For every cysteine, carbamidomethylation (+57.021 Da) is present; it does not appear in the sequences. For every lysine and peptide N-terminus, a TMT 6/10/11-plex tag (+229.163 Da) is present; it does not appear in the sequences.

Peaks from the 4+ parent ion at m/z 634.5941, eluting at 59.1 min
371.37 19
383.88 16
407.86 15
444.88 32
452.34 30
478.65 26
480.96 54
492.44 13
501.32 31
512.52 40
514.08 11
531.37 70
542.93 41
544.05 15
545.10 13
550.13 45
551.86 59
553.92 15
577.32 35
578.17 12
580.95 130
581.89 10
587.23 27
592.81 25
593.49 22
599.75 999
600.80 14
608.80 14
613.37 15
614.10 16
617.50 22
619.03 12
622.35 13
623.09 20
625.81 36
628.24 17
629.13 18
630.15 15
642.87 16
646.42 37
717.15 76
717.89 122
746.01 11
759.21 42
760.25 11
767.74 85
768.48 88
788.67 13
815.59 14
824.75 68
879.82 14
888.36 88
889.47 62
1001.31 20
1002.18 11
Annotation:
452.34: y7++
480.96: y8++
531.37: y9++
580.95: y10++
717.89: y12++
767.74: y13++
646.42: b4
888.36: b6
889.47: b6 13C
Interpretation: EGETLELTCLVTGHPRPQIR
Probability correct: 99%
Calculated monoisotopic mass: 2534.3478 Da
Error: -0.2 ppm
Share of listed intensity explained: 24%
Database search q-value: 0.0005
Protein: MAM domain-containing glycosylphosphatidylinositol anchor protein 2 (Mdga2, P60755)
Location: 54-73
Measured neutral mass: 2534.347 Da

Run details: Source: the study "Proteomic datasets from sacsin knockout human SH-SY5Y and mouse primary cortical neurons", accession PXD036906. The sample under study is from Mus musculus. The proteins were cleaved with trypsin. The fragmentation method was CID. Fragment tolerance: 0.5 m/z.